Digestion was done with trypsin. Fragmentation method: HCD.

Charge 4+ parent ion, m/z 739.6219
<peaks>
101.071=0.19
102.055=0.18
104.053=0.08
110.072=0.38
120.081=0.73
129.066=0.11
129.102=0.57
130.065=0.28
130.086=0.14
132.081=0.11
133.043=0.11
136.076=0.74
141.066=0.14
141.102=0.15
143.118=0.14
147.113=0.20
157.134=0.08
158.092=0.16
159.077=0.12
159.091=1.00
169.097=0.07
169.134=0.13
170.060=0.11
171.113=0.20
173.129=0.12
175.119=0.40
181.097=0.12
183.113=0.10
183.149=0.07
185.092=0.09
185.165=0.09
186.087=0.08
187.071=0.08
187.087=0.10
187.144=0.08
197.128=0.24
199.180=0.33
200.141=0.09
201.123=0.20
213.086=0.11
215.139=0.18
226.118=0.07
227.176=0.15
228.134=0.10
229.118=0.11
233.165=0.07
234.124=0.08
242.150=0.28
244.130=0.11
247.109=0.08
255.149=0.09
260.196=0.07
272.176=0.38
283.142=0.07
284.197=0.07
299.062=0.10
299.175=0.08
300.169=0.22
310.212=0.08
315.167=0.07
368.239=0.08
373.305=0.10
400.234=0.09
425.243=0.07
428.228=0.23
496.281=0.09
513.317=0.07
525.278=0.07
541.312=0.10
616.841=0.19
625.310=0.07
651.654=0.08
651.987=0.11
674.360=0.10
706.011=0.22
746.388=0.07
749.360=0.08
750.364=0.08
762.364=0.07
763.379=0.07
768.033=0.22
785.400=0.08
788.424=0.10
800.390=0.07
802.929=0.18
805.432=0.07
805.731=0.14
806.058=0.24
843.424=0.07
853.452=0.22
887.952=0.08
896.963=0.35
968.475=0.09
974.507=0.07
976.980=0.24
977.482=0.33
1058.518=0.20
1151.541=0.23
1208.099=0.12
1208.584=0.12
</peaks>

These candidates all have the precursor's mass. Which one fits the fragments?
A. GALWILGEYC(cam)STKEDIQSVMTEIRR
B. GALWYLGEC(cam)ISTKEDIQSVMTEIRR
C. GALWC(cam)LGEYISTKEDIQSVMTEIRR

GALWILGEYC(cam)STKEDIQSVMTEIRR (A).

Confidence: 99%
Fragment assignments: 101.07 -> a2; 102.06 -> E immonium; 104.05 -> M immonium; 129.07 -> b2; 133.04 -> C(cam) immonium; 136.08 -> Y immonium; 158.09 -> y1-NH3; 159.09 -> W immonium; 175.12 -> y1; 242.15 -> b3; 284.20 -> internal ILG; 315.17 -> internal QSV; 400.23 -> a4; 428.23 -> b4; 496.28 -> y8++; 513.32 -> a5; 541.31 -> b5; 616.84 -> y10++; 651.65 -> y16+++; 651.99 -> y16+++ M+1; 674.36 -> y11++; 706.01 -> y17+++; 768.03 -> y19+++; 788.42 -> y6-NH3; 802.93 -> y13++; 805.43 -> y6; 805.73 -> y20+++; 806.06 -> y20+++ M+1; 843.42 -> y21+++; 853.45 -> y14++; 887.95 -> y15-H2O++; 896.96 -> y15++; 968.48 -> y16-NH3++; 974.51 -> y8-NH3; 976.98 -> y16++; 977.48 -> y16++ M+1; 1058.52 -> y17++; 1151.54 -> y19++; 1208.10 -> y20++